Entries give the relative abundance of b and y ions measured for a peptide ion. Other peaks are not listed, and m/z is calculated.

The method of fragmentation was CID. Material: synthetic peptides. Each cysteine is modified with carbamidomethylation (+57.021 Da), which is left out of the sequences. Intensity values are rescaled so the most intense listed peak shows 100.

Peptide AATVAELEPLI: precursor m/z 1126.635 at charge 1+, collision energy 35
[471.28 4] [y4]
[543.28 6] [b6]
[656.36 18] [b7]
[784.45 10] [y7]
[785.40 100] [b8]
[882.46 8] [b9]
[984.56 2] [y9]
[995.54 46] [b10]

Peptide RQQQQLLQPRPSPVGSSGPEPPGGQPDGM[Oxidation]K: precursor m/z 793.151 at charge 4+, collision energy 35
[282.13 1] [y5++]
[351.17 2] [y3]
[448.26 2] [b7++]
[451.71 2] [y9++]
[500.23 80] [y10++]
[512.29 3] [b8++]
[563.25 12] [y5]
[564.75 4] [y11++]
[601.00 1] [b16+++]
[613.28 16] [y12++]
[638.87 4] [b10++]
[641.79 13] [y13++]
[649.02 3] [b18+++]
[681.37 2] [b19+++]
[685.31 3] [y14++]
[691.31 1] [y6]
[724.38 18] [b20+++]
[730.91 4] [b12++]
[748.33 2] [y7]
[757.33 13] [y16++]
[779.43 4] [b13++]
[782.43 3] [b6]
[805.35 1] [y8]
[808.09 3] [b23+++]
[827.10 3] [b24+++]
[828.97 20] [b14++]
[857.48 8] [b15++]
[869.78 20] [b25+++]
[895.51 1] [b7]
[900.99 9] [b16++]
[902.40 11] [y9]
[940.48 1] [b27+++]
[944.51 21] [b17++]
[959.48 2] [b28+++]
[973.02 41] [b18++]
[999.46 30] [y10]
[1008.50 2] [b29+++]
[1086.07 100] [b20++]
[1225.55 2] [y12]
[1304.17 2] [b25++]

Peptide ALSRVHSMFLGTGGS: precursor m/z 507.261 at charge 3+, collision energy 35
[332.70 10] [b6++]
[376.21 10] [b7++]
[378.16 2] [y5]
[428.26 4] [b4]
[441.73 10] [b8++]
[491.25 6] [y6]
[515.27 10] [b9++]
[571.81 13] [b10++]
[600.32 13] [b11++]
[650.85 31] [b12++]
[664.39 6] [b6]
[668.33 2] [y13++]
[679.36 63] [b13++]
[707.87 100] [b14++]
[751.42 4] [b7]

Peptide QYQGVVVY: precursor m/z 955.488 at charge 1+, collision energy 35
[292.13 3] [b2]
[420.19 9] [b3]
[477.21 2] [b4]
[576.28 25] [b5]
[664.37 11] [y6]
[675.35 64] [b6]
[774.41 100] [b7]